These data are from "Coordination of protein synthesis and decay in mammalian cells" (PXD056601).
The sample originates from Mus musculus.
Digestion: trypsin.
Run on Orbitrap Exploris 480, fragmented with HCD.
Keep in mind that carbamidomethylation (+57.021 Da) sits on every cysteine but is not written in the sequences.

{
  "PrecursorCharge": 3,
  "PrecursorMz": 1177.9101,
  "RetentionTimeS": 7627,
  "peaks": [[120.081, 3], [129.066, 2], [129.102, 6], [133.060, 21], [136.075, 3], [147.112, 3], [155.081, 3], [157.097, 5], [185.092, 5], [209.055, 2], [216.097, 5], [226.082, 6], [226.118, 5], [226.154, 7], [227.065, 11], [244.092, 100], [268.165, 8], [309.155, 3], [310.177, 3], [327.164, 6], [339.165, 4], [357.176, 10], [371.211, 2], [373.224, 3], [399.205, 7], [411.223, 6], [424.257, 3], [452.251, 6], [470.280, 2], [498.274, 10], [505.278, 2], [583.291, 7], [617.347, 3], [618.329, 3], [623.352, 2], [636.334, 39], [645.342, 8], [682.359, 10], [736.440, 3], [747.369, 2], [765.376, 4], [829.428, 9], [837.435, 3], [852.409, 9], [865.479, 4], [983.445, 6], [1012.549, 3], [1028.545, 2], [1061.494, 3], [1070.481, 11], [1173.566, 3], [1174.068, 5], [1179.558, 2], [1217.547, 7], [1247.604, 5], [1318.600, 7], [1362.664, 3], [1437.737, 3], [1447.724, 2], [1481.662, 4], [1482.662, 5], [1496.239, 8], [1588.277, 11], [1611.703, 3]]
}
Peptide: DQIPSPGLMVFPKPQ[Deamidated]TALEYTFSMSEPQTYK, probability 0.80
Precursor neutral mass: 3530.708 Da
Identified fragments: {"147.11": "y1", "310.18": "y2", "411.22": "y3", "636.33": "y5", "765.38": "y6", "852.41": "y7", "983.45": "y8", "1070.48": "y9", "1217.55": "y10", "1318.60": "y11", "1481.66": "y12", "1061.49": "y18^2", "1174.07": "y20^2", "1247.60": "y21^2", "1362.66": "y23^2", "1496.24": "y26^2", "1588.28": "y28^2", "244.09": "b2", "357.18": "b3", "129.10": "y1-H2O", "618.33": "y5-H2O", "747.37": "y6-H2O", "226.08": "b2-H2O", "227.07": "b2-NH3", "339.17": "b3-H2O", "216.10": "a2", "155.08": "int(PG)", "157.10": "int(PS-CO)", "185.09": "int(PS)", "226.12": "int(PQ)", "226.15": "int(PK)", "268.17": "int(PGL)", "309.16": "int(PQT-H2O)", "327.16": "int(PQT)", "373.22": "int(FPK)", "399.21": "int(PGLM)", "452.25": "int(PKPQ[Deamidated])", "470.28": "int(FPKP)", "498.27": "int(PGLMV)", "583.29": "int(PSPGLM)", "645.34": "int(PGLMVF)", "120.08": "imm. F", "136.08": "imm. Y", "1482.66": "y12+i"}